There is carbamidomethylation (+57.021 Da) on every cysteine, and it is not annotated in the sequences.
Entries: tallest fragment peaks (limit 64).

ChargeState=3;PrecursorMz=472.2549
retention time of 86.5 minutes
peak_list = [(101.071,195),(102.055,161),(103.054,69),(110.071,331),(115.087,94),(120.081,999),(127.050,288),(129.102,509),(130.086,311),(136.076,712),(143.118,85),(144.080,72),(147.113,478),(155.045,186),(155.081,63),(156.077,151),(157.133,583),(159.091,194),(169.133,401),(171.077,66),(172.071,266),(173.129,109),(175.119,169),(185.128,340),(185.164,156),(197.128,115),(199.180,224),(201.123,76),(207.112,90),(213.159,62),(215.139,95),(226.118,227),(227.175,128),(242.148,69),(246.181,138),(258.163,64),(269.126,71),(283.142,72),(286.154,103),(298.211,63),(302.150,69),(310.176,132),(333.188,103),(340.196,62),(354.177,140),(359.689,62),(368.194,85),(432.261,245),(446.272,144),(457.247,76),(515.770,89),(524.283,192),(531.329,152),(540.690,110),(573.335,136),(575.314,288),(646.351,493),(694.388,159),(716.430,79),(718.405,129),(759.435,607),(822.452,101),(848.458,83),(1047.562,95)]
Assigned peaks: 147.113 (y1); 246.181 (y2); 432.261 (y3); 531.329 (y4); 694.388 (y5); 822.452 (y6); 1047.562 (y8); 524.283 (y8^2); 172.071 (b2); 269.126 (b3); 368.194 (b4); 129.102 (y1-H2O); 130.086 (y1-NH3); 515.770 (y8-NH3^2); 155.045 (b2-NH3); 340.196 (a4); 354.177 (internal PQQ); 101.071 (immonium Q); 136.076 (immonium Y); 159.091 (immonium W)
Top hit: GNPVPQQYVWVK
How sure: very high
Modifications: none | Mass error: +1.7 ppm | Explained intensity: 35% | Bonds covered: 9 of 11 | Protein match: Cell adhesion molecule 3 (Cadm3, Q99N28) | Residues: 256-267 | Precursor neutral mass: 1413.743 Da | Order not fixed by the main ion series: G1-N2, P5-Q6
Probable co-eluting peptide: AILAELTGR, charge 2, m/z 472.28; its peaks: 175.119 (y1); 185.128 (b2); 298.211 (b3); 333.188 (y3); 446.272 (y4); 575.314 (y5); 646.351 (y6); 759.435 (y7)

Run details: Species of origin: Mus musculus. Recorded for this sample: material: whole brain; genotype: wild type (Grb2 fl/fl control). The sample was digested using trypsin. Fragmentation was carried out by HCD, with Q Exactive Plus as the instrument.